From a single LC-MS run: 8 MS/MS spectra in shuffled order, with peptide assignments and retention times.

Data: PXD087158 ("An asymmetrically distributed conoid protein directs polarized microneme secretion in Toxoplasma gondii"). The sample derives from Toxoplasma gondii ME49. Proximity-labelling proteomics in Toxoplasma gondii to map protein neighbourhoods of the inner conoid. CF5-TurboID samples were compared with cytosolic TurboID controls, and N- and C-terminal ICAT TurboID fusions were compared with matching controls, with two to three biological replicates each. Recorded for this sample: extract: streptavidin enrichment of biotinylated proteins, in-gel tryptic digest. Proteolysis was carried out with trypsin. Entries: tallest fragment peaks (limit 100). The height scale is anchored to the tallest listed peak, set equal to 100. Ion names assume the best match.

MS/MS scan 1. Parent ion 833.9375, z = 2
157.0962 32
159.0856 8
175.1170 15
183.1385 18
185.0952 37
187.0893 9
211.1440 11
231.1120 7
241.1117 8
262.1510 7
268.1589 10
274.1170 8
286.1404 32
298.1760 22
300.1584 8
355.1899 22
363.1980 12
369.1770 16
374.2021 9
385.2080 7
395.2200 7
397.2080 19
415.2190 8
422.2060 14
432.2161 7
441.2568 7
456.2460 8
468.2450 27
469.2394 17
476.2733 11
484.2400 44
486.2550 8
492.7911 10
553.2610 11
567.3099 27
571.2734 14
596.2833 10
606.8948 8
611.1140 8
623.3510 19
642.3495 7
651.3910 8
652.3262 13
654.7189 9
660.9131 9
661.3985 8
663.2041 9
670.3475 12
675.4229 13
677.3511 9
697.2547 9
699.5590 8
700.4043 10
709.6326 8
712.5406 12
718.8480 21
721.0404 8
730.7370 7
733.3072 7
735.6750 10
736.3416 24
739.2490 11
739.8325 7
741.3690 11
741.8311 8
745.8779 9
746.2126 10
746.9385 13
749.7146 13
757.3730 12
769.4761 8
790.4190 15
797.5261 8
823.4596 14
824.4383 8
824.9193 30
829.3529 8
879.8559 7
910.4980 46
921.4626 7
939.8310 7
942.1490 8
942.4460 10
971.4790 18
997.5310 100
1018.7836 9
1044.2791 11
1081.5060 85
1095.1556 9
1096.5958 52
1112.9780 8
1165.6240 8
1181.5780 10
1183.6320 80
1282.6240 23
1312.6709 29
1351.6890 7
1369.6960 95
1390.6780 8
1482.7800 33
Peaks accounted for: 997.5310 [y9], 1369.6960 [y13], 1183.6320 [y11], 1096.5958 [y10], 910.4980 [y8], 484.2400 [b5], 1482.7800 [y14], 157.0962 [a2], 1312.6709 [y12], 298.1760 [b3], 397.2080 [internal PLGE], 623.3510 [y5], 790.4190 [y15^2], 175.1170 [y1], 823.4596 [y7], 571.2734 [b6], 652.3262 [b7-H2O], 757.3730 [b8], 363.1980 [y3], 211.1440 [internal PL], 553.2610 [b6-H2O], 456.2460 [a5], 1165.6240 [y11-H2O], 1351.6890 [y13-H2O], 262.1510 [y2]
Candidates, best first:
1) SPLGESVSSSLFLTSR (0.99)
tR = 62.5 min

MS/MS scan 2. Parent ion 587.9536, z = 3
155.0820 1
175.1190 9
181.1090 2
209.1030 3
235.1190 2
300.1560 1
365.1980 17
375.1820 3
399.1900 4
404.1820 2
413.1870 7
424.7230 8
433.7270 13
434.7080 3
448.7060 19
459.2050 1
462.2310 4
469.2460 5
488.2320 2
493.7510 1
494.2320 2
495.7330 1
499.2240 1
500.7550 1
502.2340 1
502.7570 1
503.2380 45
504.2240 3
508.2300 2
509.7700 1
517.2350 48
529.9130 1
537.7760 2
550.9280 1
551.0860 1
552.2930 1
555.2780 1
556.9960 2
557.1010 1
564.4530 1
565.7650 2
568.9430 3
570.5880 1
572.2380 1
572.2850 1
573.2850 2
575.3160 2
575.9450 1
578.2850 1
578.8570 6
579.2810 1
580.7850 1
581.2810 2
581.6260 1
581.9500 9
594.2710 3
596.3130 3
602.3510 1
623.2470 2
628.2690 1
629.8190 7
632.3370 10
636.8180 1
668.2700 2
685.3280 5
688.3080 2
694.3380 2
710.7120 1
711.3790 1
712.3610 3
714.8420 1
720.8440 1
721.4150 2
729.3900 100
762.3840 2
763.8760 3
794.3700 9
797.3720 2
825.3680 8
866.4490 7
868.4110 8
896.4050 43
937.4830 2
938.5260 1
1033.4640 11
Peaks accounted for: 729.3900 [y7], 517.2350 [b9^2], 896.4050 [b8], 448.7060 [b8^2], 365.1980 [y7^2], 433.7270 [y8^2], 1033.4640 [b9], 632.3370 [y6], 581.9500 [precursor-H2O^3], 175.1190 [y1], 794.3700 [b15^2], 868.4110 [a8], 825.3680 [b7], 424.7230 [y8-H2O^2], 866.4490 [y8], 413.1870 [b7^2], 629.8190 [y12^2], 685.3280 [b13-H2O^2], 469.2460 [y9^2], 462.2310 [y4], 209.1030 [internal HA], 594.2710 [b11^2], 504.2240 [b4], 712.3610 [y7-NH3], 763.8760 [y14-NH3^2], 375.1820 [b3], 181.1090 [internal HA-CO], 508.2300 [b9-H2O^2], 235.1190 [internal HP], 404.1820 [b7-H2O^2], 565.7650 [b10^2], 688.3080 [b6], 797.3720 [a7], 537.7760 [y10^2], 575.3160 [y5], 937.4830 [y9], 720.8440 [b14-H2O^2], 711.3790 [y7-H2O], 155.0820 [internal PG], 555.2780 [internal PGLSAE], 572.2850 [y11-H2O^2]
Candidates, best first:
1) SMREPSHAHPGLSAER (0.99)
tR = 12.0 min

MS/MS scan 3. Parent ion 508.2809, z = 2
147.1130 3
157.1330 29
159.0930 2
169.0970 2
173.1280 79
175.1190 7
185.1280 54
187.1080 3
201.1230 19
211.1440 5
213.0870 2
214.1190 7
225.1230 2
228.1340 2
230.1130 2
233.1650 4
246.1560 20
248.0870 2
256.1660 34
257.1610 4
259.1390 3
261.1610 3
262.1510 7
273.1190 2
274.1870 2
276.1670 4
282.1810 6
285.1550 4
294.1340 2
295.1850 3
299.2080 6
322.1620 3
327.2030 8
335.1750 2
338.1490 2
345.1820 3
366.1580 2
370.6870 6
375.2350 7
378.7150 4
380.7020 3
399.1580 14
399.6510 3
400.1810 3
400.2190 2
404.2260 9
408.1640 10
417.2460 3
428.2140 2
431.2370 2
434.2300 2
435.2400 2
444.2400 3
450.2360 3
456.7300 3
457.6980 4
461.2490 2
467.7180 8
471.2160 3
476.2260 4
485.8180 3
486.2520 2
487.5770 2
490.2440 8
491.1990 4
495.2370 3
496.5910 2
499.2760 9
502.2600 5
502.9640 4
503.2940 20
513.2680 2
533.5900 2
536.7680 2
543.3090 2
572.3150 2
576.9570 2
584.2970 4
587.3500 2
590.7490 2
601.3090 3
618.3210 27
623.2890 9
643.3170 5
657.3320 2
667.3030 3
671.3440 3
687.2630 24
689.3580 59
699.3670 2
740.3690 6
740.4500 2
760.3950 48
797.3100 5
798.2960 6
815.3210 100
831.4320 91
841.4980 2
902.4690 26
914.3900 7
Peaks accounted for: 831.4320 [y8], 689.3580 [y6], 185.1280 [b2], 760.3950 [y7], 256.1660 [b3], 157.1330 [a2], 618.3210 [y5], 902.4690 [y9], 503.2940 [y4], 499.2760 [precursor-H2O^2], 404.2260 [y3], 327.2030 [b4], 214.1190 [internal AAA], 175.1190 [y1], 299.2080 [a4], 276.1670 [y2], 285.1550 [internal AAAA], 345.1820 [y6^2], 259.1390 [y2-NH3], 380.7020 [y7^2], 671.3440 [y6-H2O], 228.1340 [internal VQ], 513.2680 [b6], 230.1130 [internal QT]
Candidates, best first:
1) LAAAADVQTR (0.99)
tR = 16.6 min

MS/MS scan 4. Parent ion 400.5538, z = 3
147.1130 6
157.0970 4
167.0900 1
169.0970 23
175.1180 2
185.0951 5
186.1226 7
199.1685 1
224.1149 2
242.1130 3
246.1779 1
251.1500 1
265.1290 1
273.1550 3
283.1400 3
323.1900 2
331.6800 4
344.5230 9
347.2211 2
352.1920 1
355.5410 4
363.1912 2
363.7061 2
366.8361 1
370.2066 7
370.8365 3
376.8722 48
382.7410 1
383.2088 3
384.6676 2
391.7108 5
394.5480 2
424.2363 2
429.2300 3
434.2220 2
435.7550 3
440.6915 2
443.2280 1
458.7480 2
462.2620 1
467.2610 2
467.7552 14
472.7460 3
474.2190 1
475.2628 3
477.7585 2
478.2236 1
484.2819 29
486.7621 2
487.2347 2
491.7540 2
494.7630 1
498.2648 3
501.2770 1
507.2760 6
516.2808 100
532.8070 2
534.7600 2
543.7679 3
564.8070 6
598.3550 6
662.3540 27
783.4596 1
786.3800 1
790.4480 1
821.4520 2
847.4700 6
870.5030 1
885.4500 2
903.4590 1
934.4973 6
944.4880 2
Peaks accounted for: 516.2808 [y10^2], 376.8722 [y11^3], 484.2819 [y10-CH4SO^2], 662.3540 [y6], 169.0970 [b2], 467.7552 [y9^2], 344.5230 [y10^3], 370.2066 [internal PSGK], 186.1226 [internal GK], 507.2760 [y10-H2O^2], 934.4973 [y9], 847.4700 [y8], 147.1130 [y1], 564.8070 [y11^2], 598.3550 [y6-CH4SO], 331.6800 [y6^2], 242.1130 [internal PSG], 273.1550 [internal SGK], 435.7550 [y9-CH4SO^2], 467.2610 [internal PPSGK], 424.2363 [y8^2], 532.8070 [y11-CH4SO^2], 458.7480 [y9-H2O^2], 394.5480 [precursor-H2O^3], 870.5030 [y9-CH4SO], 246.1779 [y2], 790.4480 [y7]
Candidates, best first:
1) APPSGKPAM(+15.99)TVK (0.99)
tR = 9.7 min

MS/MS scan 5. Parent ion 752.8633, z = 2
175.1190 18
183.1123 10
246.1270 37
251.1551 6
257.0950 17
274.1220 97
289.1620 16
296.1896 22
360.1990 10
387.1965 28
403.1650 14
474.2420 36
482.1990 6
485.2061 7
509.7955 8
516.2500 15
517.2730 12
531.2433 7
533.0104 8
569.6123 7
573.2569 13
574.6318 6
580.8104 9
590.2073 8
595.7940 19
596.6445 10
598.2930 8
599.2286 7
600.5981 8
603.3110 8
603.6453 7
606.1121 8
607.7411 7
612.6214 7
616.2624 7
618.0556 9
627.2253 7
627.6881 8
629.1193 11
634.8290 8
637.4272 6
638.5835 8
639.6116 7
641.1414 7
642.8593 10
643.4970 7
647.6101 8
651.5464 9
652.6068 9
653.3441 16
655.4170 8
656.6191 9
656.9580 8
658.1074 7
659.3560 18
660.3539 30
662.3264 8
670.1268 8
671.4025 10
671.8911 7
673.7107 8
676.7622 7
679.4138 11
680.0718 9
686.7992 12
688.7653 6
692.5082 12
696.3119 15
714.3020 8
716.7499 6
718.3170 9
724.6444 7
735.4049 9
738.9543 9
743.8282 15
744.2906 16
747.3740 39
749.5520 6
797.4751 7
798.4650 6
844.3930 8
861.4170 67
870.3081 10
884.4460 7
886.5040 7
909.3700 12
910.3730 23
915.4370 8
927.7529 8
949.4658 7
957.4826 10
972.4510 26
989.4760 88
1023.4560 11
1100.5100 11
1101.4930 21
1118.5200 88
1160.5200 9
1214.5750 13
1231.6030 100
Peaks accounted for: 1231.6030 [y11], 274.1220 [b2], 1118.5200 [y10], 989.4760 [y9], 861.4170 [y8], 747.3740 [y7], 246.1270 [a2], 474.2420 [y4], 972.4510 [y9-NH3], 1101.4930 [y10-NH3], 175.1190 [y1], 289.1620 [y2], 516.2500 [b4], 403.1650 [internal C(+57.02)LE], 1214.5750 [y11-NH3], 1100.5100 [y10-H2O], 360.1990 [y3], 844.3930 [y8-NH3]
Candidates, best first:
1) IC(+57.02)LEQNSSVNANR (0.99)
tR = 24.1 min

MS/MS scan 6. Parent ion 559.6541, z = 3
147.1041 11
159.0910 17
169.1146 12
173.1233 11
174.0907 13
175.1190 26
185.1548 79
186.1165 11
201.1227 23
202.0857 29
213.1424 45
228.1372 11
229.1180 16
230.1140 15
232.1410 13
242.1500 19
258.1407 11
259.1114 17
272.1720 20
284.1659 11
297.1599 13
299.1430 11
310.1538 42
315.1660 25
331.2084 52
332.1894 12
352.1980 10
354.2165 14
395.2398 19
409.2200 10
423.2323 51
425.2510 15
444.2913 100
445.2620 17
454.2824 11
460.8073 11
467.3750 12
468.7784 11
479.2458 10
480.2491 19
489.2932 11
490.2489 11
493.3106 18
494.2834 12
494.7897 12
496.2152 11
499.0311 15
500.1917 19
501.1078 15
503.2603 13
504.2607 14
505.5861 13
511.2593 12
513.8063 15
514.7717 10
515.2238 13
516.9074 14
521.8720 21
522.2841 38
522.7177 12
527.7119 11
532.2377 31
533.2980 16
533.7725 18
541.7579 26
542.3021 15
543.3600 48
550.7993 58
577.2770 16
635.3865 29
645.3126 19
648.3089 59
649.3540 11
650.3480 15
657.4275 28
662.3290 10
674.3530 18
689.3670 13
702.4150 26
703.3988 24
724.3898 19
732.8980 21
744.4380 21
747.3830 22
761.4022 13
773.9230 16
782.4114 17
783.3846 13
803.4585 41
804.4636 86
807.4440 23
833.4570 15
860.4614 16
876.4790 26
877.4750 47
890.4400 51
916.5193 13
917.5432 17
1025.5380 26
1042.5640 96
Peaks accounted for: 444.2913 [y4], 1042.5640 [y10], 331.2084 [y3], 423.2323 [internal ATHI], 543.3600 [y5], 635.3865 [b6], 175.1190 [y1], 1025.5380 [y10-NH3], 744.4380 [y7], 732.8980 [y14^2], 724.3898 [y14-NH3^2], 773.9230 [y15-NH3^2], 232.1410 [y2], 409.2200 [internal VATH], 352.1980 [internal THI]
Candidates, best first:
1) IVATHIPSNSNVLVGR (0.99)
Likely also present: NSLTGLSIGGAK (2+), giving 315.1660 [b3], 332.1894 [y4], 702.4150 [y8], 803.4585 [y9]
tR = 37.3 min

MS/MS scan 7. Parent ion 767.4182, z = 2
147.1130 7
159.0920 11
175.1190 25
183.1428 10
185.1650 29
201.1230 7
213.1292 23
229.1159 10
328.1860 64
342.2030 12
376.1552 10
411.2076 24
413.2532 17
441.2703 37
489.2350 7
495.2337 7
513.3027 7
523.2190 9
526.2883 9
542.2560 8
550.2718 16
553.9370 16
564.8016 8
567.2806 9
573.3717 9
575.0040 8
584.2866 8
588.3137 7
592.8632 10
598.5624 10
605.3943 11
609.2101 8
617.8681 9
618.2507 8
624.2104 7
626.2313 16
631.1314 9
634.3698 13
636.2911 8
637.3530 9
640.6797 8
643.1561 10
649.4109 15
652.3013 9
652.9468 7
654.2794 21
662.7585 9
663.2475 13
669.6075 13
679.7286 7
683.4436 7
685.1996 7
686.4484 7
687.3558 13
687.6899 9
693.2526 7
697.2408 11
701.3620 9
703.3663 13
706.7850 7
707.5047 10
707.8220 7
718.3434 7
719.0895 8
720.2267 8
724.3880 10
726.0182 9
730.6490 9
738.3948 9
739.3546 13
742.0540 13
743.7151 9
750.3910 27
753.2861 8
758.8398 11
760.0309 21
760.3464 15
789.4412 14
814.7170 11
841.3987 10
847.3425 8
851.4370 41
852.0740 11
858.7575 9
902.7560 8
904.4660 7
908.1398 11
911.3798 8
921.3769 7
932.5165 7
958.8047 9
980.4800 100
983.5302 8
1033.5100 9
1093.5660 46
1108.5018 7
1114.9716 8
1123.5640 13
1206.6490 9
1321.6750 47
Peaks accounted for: 980.4800 [y8], 328.1860 [b3], 1321.6750 [y11], 1093.5660 [y9], 851.4370 [y7], 441.2703 [b4], 185.1650 [a2], 750.3910 [y6], 175.1190 [y1], 550.2718 [y4], 342.2030 [internal DLI], 1206.6490 [y10]
Candidates, best first:
1) IVDLIETSINNFR (0.99)
tR = 71.1 min

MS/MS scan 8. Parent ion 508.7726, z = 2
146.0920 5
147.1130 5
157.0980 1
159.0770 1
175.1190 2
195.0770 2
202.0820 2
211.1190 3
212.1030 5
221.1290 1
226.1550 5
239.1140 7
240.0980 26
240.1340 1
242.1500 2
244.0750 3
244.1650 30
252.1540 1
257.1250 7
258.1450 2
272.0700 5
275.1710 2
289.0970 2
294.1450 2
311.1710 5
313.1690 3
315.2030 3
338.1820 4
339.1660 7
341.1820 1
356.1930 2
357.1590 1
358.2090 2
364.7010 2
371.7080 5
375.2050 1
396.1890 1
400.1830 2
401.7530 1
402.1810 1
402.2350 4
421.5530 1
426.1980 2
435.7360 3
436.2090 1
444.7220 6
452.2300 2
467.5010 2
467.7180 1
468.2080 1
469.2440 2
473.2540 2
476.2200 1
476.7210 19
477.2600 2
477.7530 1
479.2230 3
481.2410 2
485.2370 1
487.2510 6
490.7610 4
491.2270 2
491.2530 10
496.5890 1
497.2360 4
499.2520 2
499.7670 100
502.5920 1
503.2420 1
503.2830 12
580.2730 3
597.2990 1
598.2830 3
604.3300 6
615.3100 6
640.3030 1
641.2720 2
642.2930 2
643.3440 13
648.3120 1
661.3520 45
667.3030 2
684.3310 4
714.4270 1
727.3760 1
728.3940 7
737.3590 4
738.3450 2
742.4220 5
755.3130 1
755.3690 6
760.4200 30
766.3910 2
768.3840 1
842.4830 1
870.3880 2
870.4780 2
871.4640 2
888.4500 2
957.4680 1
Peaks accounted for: 499.7670 [precursor-H2O^2], 661.3520 [y7], 760.4200 [y8], 244.1650 [y2], 240.0980 [b2-NH3], 643.3440 [y7-H2O], 503.2830 [y5], 239.1140 [b2-H2O], 257.1250 [b2], 339.1660 [b3-NH3], 615.3100 [b6], 604.3300 [y6], 755.3690 [b8-H2O], 371.7080 [y8-H2O^2], 147.1130 [y1], 226.1550 [y2-H2O], 497.2360 [b5-NH3], 338.1820 [b3-H2O], 402.2350 [y4], 684.3310 [b7-H2O], 435.7360 [y9-H2O^2], 315.2030 [y3], 598.2830 [b6-NH3], 258.1450 [internal VGT], 356.1930 [b3], 396.1890 [b4-NH3], 159.0770 [internal GT], 157.0980 [internal VG], 597.2990 [b6-H2O], 240.1340 [internal VGT-H2O]
Candidates, best first:
1) QQVGTTSAPK (0.99)
tR = 10.1 min